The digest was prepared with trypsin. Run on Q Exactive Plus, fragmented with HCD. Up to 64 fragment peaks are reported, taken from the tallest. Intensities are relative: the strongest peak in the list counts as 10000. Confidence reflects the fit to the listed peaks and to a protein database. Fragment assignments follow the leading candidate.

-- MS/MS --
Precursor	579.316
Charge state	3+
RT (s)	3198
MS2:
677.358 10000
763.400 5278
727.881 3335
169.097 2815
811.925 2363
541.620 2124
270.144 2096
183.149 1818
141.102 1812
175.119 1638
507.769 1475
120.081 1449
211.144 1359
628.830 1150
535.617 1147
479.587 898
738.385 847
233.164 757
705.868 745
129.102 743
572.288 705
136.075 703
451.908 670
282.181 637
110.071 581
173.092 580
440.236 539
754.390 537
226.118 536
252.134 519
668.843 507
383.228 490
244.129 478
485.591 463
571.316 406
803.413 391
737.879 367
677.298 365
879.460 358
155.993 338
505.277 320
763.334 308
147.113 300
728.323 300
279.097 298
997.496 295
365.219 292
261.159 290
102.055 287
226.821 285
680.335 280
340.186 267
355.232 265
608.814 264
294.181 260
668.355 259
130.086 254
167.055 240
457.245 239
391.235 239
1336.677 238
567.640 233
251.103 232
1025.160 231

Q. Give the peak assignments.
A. 102.055 imm E; 141.102 int(PA-CO); 169.097 int(PA); 173.092 int(AT); 175.119 y1; 183.149 a2; 211.144 b2; 252.134 int(PAT-H2O); 270.144 int(PAT); 282.181 b3; 340.186 int(PLE); 355.232 a4; 365.219 b4-H2O; 383.228 b4; 457.245 y8++; 485.591 y13+++; 507.769 y9++; 541.620 y15+++; 571.316 y5; 572.288 y10++; 628.830 y11++; 668.355 y12-H2O++; 668.843 y12-NH3++; 677.358 y12++; 727.881 y13++; 754.390 y14-H2O++; 763.400 y14++; 803.413 y15-NH3++; 811.925 y15++; 997.496 y9-NH3; 1336.677 y12-NH3

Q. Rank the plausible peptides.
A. {"LPATPLETGERPLGER": "99%"}